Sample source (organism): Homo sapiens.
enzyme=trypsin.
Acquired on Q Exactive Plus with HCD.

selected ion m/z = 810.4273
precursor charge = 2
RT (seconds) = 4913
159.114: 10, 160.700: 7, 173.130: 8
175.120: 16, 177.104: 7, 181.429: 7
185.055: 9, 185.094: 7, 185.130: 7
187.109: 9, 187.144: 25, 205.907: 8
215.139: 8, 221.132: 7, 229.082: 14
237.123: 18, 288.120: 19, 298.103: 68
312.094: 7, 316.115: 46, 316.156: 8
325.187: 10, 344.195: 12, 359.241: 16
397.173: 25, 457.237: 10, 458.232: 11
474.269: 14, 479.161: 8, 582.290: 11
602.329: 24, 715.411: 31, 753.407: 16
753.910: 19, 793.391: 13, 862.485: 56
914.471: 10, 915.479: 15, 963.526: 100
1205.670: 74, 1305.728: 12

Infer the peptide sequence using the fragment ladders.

For precursor m/z 810.4273 and charge 2+: neutral mass 1618.840 Da.

We read the y series from the C-terminus, starting from water plus a proton (19.018):
y1 175.120: +156.102 = R
y3 359.241: +184.121 = a gap, perhaps A + L/I
y4 474.269: +115.028 = D
y5 602.329: +128.060 = Q
y6 715.411: +113.082 = L/I
y7 862.485: +147.074 = F
y8 963.526: +101.041 = T
y(n) 1205.670: +242.144 = a gap, perhaps E + L/I, or K + N
Final y -> MH+: 414.18 = an open gap

b series, read from the N-terminus, starting from a proton (1.007):
b2 229.082: +228.075 = a gap, perhaps M + P, or N + N
b3 316.115: +87.033 = S

b 316.115 plus y 1205.670 differs from the neutral mass plus two protons by 99.07 = V

Together the steps give [gap 228.075]SV[gap 242.144]TFLQD[gap 184.121]R, with each open stretch written as its mass. I and L are not distinguished.

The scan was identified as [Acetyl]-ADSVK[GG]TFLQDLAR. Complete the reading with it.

228.075: [Acetyl]-AD, 228.075 by calculation
242.144: K[GG], 242.138 by calculation
184.121: LA, 184.121 by calculation
Its calculated mass is 1618.831 Da, and the precursor gives 1618.840.

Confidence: 0.99
Annotation: {"963.526": "y8+", "1205.670": "y9+", "298.103": "b3-H2O+", "862.485": "y7+", "316.115": "b3+", "715.411": "y6+", "397.173": "b4-H2O+", "602.329": "y5+", "288.120": "a3+", "753.910": "y12++", "175.120": "y1+", "359.241": "y3+", "229.082": "b2+", "474.269": "y4+", "344.195": "K[GG]T internal", "457.237": "y4-NH3+", "159.114": "SV-CO internal", "187.109": "SV internal", "185.130": "LA internal"}